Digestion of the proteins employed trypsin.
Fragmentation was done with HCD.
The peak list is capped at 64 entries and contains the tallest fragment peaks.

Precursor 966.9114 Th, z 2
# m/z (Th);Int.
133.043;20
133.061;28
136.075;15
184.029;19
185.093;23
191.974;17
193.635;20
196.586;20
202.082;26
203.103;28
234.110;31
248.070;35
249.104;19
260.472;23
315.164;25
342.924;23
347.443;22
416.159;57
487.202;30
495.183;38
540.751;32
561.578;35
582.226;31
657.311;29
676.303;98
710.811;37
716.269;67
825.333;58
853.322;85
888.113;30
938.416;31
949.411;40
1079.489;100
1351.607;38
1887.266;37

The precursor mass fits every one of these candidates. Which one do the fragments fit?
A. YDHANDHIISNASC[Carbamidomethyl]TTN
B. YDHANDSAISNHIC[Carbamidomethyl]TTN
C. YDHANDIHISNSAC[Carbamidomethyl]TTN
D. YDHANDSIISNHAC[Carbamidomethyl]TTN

YDHANDHIISNASC[Carbamidomethyl]TTN, listed as A. Matched fragment ions of the b and y series: 11 for A, 6 for B, 7 for C and 6 for D.

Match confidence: 99%
Explained peaks: b9 1079.489, b12 2+ 676.303, b7 853.322, b6 716.269, a7 825.333, b3 416.159, y9-H2O 949.411, y4 495.183, b12 1351.607, b13-H2O 2+ 710.811, int. SC[Carbamidomethyl] 248.070, y5 582.226, y2 234.110, b4 487.202, int. TT 203.103, y1 133.061, int. SN 202.082, int. TT-H2O 185.093, Imm-C(cam) 133.043, Imm-Y 136.075